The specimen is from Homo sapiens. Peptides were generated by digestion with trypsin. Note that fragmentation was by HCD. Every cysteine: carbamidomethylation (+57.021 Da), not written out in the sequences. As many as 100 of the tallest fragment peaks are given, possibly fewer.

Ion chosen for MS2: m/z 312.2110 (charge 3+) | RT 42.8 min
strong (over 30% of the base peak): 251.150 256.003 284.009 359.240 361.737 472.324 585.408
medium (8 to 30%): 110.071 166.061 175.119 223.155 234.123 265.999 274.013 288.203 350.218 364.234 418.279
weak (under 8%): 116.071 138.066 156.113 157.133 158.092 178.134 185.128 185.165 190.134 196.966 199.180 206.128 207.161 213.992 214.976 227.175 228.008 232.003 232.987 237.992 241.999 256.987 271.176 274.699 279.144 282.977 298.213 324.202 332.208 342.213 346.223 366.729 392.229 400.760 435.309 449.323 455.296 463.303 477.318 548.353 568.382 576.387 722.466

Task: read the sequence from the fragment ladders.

Since the precursor at m/z 312.2110 has charge 3+, its neutral mass is 933.611 Da.

y series (read from the C-terminus; start 19.018, water plus a proton):
y1 175.119: +156.101 = R
y2 288.203: +113.084 = L/I
y3 359.240: +71.037 = A
y4 472.324: +113.084 = L/I
y5 585.408: +113.084 = L/I
y6 722.466: +137.058 = H
From: last y ion; to: whole peptide (MH+); difference: 212.15 = a gap consistent with L/I + V

Beginning at a proton (1.007), read the b ions from the N-terminus:
b ion 350.218: +349.211 = an unread stretch
b ion 463.303: +113.085 = L/I
b ion 576.387: +113.084 = L/I
The last b ion falls 340.22 short of MH+ minus water, which corresponds to an unread stretch

So far the sequence reads <gap 212.15>HLLALR, with masses in place of the unread parts. Any L could be I.

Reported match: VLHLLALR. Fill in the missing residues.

VL weighs 212.152, for the gap of 212.15.
Calculated mass 933.612 Da; observed 933.611 Da.

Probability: 0.99
Matched peaks: 585.41 is y5+ | 251.15 is int LH | 472.32 is y4+ | 361.74 is y6++ | 359.24 is y3+ | 110.07 is imm. H | 223.16 is int LH-CO | 350.22 is b3+ | 175.12 is y1+ | 364.23 is int LHL | 418.28 is y7++ | 288.20 is y2+ | 271.18 is y2-NH3+ | 342.21 is y3-NH3+ | 463.30 is b4+ | 722.47 is y6+ | 158.09 is y1-NH3+ | 157.13 is int LA-CO | 185.13 is int LA | 332.21 is b3-H2O+ | 298.21 is int LLA | 185.17 is a2+ | 227.18 is int LL | 568.38 is y5-NH3+ | 199.18 is int LL-CO | 455.30 is y4-NH3+ | 435.31 is a4+ | 477.32 is int LHLL | 576.39 is b5+